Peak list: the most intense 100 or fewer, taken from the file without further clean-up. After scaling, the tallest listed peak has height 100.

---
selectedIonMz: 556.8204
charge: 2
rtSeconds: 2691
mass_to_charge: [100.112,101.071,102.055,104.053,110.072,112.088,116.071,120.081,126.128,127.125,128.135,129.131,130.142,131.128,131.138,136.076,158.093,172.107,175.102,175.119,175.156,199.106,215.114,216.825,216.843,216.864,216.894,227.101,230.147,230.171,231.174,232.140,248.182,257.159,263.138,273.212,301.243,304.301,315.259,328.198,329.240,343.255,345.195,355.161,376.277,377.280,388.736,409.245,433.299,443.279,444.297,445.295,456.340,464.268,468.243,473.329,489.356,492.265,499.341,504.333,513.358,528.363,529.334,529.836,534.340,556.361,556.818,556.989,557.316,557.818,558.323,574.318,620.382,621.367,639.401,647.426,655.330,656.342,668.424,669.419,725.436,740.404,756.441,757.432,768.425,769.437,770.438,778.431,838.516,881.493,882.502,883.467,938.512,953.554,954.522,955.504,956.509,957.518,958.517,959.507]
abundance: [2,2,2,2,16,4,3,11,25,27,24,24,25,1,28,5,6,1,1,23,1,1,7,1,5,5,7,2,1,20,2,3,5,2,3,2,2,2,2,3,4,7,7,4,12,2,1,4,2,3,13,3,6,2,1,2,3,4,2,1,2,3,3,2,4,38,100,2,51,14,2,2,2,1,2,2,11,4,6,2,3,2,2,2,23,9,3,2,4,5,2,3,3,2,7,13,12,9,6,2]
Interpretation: (+229.16)-DFYLLGR 95%
Modifications: a TMT 6/10/11-plex tag on the N-terminus; Share of listed intensity explained: 61%; Cleavages seen: 6 of 6; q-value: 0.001; Precursor neutral mass: 1111.626 Da; Stretches of unproven order: none
Assignments: {"175.119": "y1+", "232.140": "y2+", "621.367": "y5+", "345.195": "b1+", "492.265": "b2+", "655.330": "b3+", "768.425": "b4+", "881.493": "b5+", "938.512": "b6+", "158.093": "y1-NH3+", "215.114": "y2-NH3+", "328.198": "y3-NH3+", "464.268": "a2+", "556.818": "p++", "112.088": "immonium R-NH3", "120.081": "immonium F", "136.076": "immonium Y", "230.171": "intact tag", "126.128": "reporter ion", "127.125": "reporter ion", "128.135": "reporter ion", "129.131": "reporter ion", "130.142": "reporter ion", "131.138": "reporter ion", "231.174": "intact tag isotope", "557.316": "p++ isotope", "557.818": "p++ 2nd isotope", "558.323": "p++ 3rd isotope", "882.502": "b5+ isotope"}

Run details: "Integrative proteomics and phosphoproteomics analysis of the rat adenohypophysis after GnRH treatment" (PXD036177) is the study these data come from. The sample originates from Rattus norvegicus. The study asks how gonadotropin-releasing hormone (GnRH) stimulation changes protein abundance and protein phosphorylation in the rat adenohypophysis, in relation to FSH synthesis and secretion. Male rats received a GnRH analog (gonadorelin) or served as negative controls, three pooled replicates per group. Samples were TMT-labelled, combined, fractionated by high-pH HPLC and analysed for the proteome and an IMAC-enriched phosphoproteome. Sample conditions: material: adenohypophysis; multiplexed conditions: negative control and GnRH (gonadorelin) treated. Protease for the digest: trypsin. Spectra from Q Exactive HF, fragmentation method HCD.